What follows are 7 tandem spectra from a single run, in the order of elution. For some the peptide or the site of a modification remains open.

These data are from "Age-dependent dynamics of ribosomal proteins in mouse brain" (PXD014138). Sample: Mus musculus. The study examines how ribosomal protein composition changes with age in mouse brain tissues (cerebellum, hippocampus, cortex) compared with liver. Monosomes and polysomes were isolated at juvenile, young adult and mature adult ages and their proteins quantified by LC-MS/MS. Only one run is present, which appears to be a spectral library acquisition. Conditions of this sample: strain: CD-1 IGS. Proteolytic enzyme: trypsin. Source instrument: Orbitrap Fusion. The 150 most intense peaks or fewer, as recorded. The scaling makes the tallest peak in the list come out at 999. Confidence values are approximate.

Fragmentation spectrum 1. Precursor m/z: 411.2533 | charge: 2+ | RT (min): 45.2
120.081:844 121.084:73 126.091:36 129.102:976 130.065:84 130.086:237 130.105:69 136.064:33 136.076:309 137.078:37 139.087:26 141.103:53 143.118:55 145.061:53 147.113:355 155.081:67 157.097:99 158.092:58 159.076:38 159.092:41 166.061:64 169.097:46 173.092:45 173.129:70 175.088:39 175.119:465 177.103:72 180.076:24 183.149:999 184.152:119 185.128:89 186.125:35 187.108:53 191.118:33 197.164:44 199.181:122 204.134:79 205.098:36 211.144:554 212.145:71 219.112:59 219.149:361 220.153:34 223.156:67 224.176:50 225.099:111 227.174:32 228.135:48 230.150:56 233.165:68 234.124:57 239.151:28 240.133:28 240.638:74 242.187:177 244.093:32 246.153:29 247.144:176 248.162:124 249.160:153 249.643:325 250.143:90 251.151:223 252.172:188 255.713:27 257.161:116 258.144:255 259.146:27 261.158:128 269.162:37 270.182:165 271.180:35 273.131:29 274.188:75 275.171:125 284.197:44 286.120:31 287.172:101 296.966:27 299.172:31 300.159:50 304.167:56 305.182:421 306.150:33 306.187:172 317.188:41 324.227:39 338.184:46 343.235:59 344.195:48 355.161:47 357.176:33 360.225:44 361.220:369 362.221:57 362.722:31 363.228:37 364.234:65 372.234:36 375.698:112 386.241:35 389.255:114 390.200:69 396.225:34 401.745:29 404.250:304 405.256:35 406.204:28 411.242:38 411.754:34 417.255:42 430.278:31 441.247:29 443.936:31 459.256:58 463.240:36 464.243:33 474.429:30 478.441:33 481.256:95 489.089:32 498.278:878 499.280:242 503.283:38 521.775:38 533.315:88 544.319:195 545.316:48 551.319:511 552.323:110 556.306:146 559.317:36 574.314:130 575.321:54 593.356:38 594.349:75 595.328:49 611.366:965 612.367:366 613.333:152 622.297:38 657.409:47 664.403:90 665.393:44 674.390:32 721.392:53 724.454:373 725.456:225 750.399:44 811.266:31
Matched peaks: 183.15 -> a2+; 611.37 -> y5+; 498.28 -> y4+; 211.14 -> b2+; 175.12 -> y1+; 724.45 -> y6+; 361.22 -> y3+; 612.37 -> y5+ 13C; 249.64 -> y4++; 499.28 -> y4+ 13C; 725.46 -> y6+ 13C; 184.15 -> a2+ 13C; 257.16 -> y2-NH3+; 481.26 -> y4-NH3+; 250.14 -> y4++ 13C; 274.19 -> y2+; 240.64 -> y4-H2O++; 212.15 -> b2+ 13C; 364.23 -> int. LLH; 158.09 -> y1-NH3+; 362.22 -> y3+ 13C; 344.20 -> y3-NH3+; 338.18 -> int. LHS; 324.23 -> b3+; 593.36 -> y5-H2O+
Peptide: PLLHSVR
ID confidence: almost certain
Modified residues: none | Bonds covered: 6 of 6 | Protein match: Long-chain fatty acid transport protein 5 (Slc27a5, Q4LDG0) | Location: 211-217

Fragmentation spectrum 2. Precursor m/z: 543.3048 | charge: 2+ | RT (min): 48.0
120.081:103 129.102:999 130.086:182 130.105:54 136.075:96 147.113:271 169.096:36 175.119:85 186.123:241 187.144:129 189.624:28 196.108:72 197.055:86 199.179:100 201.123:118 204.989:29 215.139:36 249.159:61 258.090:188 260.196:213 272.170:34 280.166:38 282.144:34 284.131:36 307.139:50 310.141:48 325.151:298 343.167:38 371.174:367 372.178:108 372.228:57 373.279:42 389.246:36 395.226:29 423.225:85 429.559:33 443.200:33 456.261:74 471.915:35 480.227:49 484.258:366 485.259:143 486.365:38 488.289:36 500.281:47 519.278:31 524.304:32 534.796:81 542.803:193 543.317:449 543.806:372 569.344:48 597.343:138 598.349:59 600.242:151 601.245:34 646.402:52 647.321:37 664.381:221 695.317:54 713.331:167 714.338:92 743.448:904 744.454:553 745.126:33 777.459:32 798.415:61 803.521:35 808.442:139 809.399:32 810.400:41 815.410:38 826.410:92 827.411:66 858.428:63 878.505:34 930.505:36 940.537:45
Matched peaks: 129.10 -> y1-H2O+; 743.45 -> y6+; 744.45 -> y6+ 13C; 371.17 -> int. PC(cam)I; 484.26 -> int. PC(cam)II; 325.15 -> b3-H2O+; 147.11 -> y1+; 260.20 -> y2+; 130.09 -> y1-NH3+; 713.33 -> b6+; 600.24 -> b5+; 485.26 -> int. PC(cam)II 13C; 597.34 -> int. PC(cam)III; 372.18 -> int. PC(cam)I 13C; 714.34 -> b6+ 13C; 826.41 -> b7+; 197.06 -> b2-H2O+; 534.80 -> precursor-NH3++; 827.41 -> b7+ 13C; 798.42 -> a7+; 598.35 -> int. PC(cam)III 13C; 372.23 -> y6++; 695.32 -> b6-H2O+; 130.11 -> y1-H2O+ 13C; 646.40 -> y5+; 373.28 -> y3+; 343.17 -> b3+; 486.37 -> y4+; 601.25 -> b5+ 13C; 809.40 -> b7-NH3+
Peptide: (fo)-EGKPC(cam)IIIK
ID confidence: more likely than not

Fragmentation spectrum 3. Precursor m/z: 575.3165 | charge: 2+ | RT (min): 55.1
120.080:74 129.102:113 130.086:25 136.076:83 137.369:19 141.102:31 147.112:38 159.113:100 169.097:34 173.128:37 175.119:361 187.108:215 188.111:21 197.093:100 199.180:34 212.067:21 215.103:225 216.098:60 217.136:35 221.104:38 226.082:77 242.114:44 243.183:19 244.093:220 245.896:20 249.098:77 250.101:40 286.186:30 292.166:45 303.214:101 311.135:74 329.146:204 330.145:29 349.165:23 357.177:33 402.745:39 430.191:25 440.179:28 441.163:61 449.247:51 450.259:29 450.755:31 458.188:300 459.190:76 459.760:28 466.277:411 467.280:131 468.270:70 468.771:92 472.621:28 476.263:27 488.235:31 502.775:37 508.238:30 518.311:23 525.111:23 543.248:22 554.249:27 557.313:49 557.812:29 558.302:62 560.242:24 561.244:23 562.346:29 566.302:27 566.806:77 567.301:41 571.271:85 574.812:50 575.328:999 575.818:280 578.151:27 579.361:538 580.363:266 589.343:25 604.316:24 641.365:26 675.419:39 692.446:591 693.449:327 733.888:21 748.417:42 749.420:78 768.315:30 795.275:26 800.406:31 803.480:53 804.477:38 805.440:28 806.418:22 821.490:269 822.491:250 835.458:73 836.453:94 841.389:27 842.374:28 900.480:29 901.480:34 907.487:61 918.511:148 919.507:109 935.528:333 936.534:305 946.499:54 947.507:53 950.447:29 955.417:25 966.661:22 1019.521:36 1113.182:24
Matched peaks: 692.45 -> y5+; 579.36 -> y4+; 466.28 -> y3+; 175.12 -> y1+; 935.53 -> y7+; 693.45 -> y5+ 13C; 936.53 -> y7+ 13C; 458.19 -> b4+; 821.49 -> y6+; 580.36 -> y4+ 13C; 822.49 -> y6+ 13C; 215.10 -> b2+; 244.09 -> int. NE; 187.11 -> a2+; 329.15 -> b3+; 918.51 -> y7-NH3+; 467.28 -> y3+ 13C; 919.51 -> y7-NH3+ 13C; 303.21 -> y2+; 197.09 -> b2-H2O+; 571.27 -> b5+; 136.08 -> imm Y; 226.08 -> int. NE-H2O; 566.81 -> precursor-NH3++; 459.19 -> b4+ 13C; 311.14 -> b3-H2O+; 468.27 -> y7++; 441.16 -> b4-NH3+; 216.10 -> int. NE-CO; 803.48 -> y6-H2O+; 449.25 -> y3-NH3+; 292.17 -> int. YK; 675.42 -> y5-NH3+; 804.48 -> y6-H2O+ 13C; 357.18 -> int. NEL; 286.19 -> y2-NH3+; 440.18 -> b4-H2O+; 459.76 -> y7-NH3++; 554.25 -> b5-NH3+; 430.19 -> a4+; 188.11 -> a2+ 13C
Peptide: (fo)-SVNELIYKR
ID confidence: more likely than not
Other contenders: S(fo)VNELIYKR (less likely)
The peaks do not settle the modification site.
Protein match: Large ribosomal subunit protein uL30 (Rpl7, P14148) | Location: 171-179

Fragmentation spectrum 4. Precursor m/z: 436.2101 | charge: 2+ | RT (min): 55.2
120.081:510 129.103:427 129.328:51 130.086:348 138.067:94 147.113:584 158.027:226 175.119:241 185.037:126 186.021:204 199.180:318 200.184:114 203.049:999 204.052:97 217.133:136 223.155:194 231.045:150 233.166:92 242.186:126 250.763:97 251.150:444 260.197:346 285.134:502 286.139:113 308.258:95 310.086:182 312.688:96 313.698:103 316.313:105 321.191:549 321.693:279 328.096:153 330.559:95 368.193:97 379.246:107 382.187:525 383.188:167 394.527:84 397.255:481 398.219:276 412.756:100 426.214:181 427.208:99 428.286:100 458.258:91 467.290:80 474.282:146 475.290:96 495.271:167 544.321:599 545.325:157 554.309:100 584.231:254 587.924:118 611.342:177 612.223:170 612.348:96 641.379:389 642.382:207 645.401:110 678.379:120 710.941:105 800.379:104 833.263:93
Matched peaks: 203.05 -> a2+; 544.32 -> y4+; 147.11 -> y1+; 321.19 -> y5++; 382.19 -> int. PFH; 120.08 -> imm F; 285.13 -> int. FH; 397.26 -> y3+; 251.15 -> int. HL; 129.10 -> y1-H2O+; 641.38 -> y5+; 130.09 -> y1-NH3+; 260.20 -> y2+; 321.69 -> y5++ 13C; 398.22 -> int. FHL; 584.23 -> a5+; 642.38 -> y5+ 13C; 223.16 -> int. HL-CO; 310.09 -> b3-H2O+; 612.22 -> b5+; 383.19 -> int. PFH 13C; 495.27 -> int. PFHL; 545.33 -> y4+ 13C; 328.10 -> b3+; 231.05 -> b2+; 242.19 -> y2-H2O+; 286.14 -> int. FH 13C; 379.25 -> y3-H2O+; 427.21 -> precursor-H2O++; 204.05 -> a2+ 13C
Peptide: C(pyrocam)SPFHLK
ID confidence: more likely than not

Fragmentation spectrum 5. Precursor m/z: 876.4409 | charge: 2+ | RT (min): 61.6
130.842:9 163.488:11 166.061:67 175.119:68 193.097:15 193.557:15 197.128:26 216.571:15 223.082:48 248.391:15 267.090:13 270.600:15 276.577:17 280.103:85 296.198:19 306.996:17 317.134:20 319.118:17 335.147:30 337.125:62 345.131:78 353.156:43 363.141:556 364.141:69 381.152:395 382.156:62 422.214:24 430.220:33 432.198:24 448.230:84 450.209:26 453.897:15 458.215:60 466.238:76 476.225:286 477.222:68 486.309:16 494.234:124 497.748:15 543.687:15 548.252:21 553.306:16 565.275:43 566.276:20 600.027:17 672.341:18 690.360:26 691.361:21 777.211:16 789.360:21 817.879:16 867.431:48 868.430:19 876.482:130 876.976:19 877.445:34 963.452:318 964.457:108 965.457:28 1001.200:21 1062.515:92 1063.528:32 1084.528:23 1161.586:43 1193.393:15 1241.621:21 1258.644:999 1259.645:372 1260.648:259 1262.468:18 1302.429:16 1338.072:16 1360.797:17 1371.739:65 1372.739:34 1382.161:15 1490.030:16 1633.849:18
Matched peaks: 1258.64 -> y11+; 363.14 -> b4-H2O+; 381.15 -> b4+; 1259.65 -> y11+ 13C; 963.45 -> y8+; 476.23 -> b5-H2O+; 1260.65 -> y11+ 13C2; 494.23 -> b5+; 964.46 -> y8+ 13C; 1062.52 -> y9+; 280.10 -> b3+; 466.24 -> a5+; 364.14 -> b4-H2O+ 13C; 175.12 -> y1+; 166.06 -> b1+; 1371.74 -> y12+; 382.16 -> b4+ 13C; 867.43 -> precursor-H2O++; 223.08 -> b2+; 353.16 -> a4+; 565.28 -> y4+; 1161.59 -> y10+; 1372.74 -> y12+ 13C; 965.46 -> y8+ 13C2; 690.36 -> b7+; 197.13 -> int. PV; 548.25 -> y4-NH3+; 691.36 -> b7+ 13C; 1241.62 -> y11-NH3+; 566.28 -> y4+ 13C; 296.20 -> int. PVV; 672.34 -> b7-H2O+
Peptide: (fo)-HGGTIPVVPTAEFQDR
ID confidence: highly likely
Modified residues: formylation on the N-terminus | Bonds covered: 10 of 15 | Protein match: Glutamate dehydrogenase 1, mitochondrial (Glud1, P26443) | Location: 481-496

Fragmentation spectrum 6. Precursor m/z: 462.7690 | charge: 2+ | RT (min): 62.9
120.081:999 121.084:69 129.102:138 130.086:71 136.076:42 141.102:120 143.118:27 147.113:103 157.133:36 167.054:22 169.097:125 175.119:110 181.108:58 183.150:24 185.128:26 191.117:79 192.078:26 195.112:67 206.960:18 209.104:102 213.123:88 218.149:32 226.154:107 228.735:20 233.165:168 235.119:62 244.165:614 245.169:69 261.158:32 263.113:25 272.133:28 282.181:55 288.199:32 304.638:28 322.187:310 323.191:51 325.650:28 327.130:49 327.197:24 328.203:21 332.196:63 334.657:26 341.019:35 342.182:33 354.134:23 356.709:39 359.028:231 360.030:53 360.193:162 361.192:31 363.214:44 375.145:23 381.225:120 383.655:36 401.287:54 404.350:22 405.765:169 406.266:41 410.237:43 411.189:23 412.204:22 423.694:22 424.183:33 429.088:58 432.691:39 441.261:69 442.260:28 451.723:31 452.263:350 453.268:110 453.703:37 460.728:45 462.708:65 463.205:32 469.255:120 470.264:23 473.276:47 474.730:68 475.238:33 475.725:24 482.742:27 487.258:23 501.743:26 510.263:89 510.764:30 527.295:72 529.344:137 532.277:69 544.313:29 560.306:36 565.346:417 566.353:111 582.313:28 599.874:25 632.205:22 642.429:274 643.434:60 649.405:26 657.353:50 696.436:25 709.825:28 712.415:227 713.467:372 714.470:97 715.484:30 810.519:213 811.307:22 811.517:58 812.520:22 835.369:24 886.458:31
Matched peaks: 120.08 -> imm F; 244.17 -> y2+; 565.35 -> y5+; 452.26 -> y4+; 322.19 -> int. IAH; 712.42 -> y6+; 233.17 -> int. FI-CO; 360.19 -> b3+; 129.10 -> y1-H2O+; 381.23 -> y3+; 469.26 -> int. FIAH; 566.35 -> y5+ 13C; 453.27 -> y4+ 13C; 226.15 -> y2-H2O+; 147.11 -> y1+; 209.10 -> int. AH; 213.12 -> b2+; 130.09 -> y1-NH3+; 245.17 -> y2+ 13C; 121.08 -> imm F 13C; 195.11 -> b2-H2O+; 332.20 -> a3+; 235.12 -> int. HP; 181.11 -> int. AH-CO; 323.19 -> int. IAH 13C; 473.28 -> b4+; 363.21 -> y3-H2O+; 356.71 -> y6++; 342.18 -> b3-H2O+; 261.16 -> int. FI; 361.19 -> b3+ 13C; 544.31 -> b5+; 185.13 -> a2+
Peptide: (fo)-LAFIAHPK
ID confidence: highly likely
Modified residues: formylation on the N-terminus | Bonds covered: 6 of 7

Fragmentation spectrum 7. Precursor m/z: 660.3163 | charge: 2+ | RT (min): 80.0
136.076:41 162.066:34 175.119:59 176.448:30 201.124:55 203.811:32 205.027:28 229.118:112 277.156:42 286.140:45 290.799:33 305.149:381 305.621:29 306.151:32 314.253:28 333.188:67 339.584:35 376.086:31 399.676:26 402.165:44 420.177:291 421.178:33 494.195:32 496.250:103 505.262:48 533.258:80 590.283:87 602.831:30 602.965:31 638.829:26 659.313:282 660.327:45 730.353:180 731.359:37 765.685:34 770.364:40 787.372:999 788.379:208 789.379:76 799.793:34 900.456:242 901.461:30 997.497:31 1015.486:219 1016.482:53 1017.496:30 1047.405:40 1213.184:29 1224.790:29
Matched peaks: 787.37 -> y7+; 305.15 -> b2+; 420.18 -> b3+; 900.46 -> y8+; 1015.49 -> y9+; 788.38 -> y7+ 13C; 730.35 -> y6+; 229.12 -> int. LD; 496.25 -> y4+; 590.28 -> b5+; 533.26 -> b4+; 789.38 -> y7+ 13C2; 333.19 -> y3+; 175.12 -> y1+; 201.12 -> int. LD-CO; 1016.48 -> y9+ 13C; 505.26 -> a4+; 286.14 -> int. DLG; 402.17 -> b3-H2O+; 277.16 -> a2+; 136.08 -> imm Y; 731.36 -> y6+ 13C; 421.18 -> b3+ 13C; 306.15 -> b2+ 13C; 901.46 -> y8+ 13C
Peptide: (fo)-YLDLGAYYSAR
ID confidence: highly likely
Modified residues: formylation on the N-terminus | Bonds covered: 7 of 10 | Protein match: NADH dehydrogenase [ubiquinone] 1 beta subcomplex subunit 10 (Ndufb10, Q9DCS9) | Location: 143-153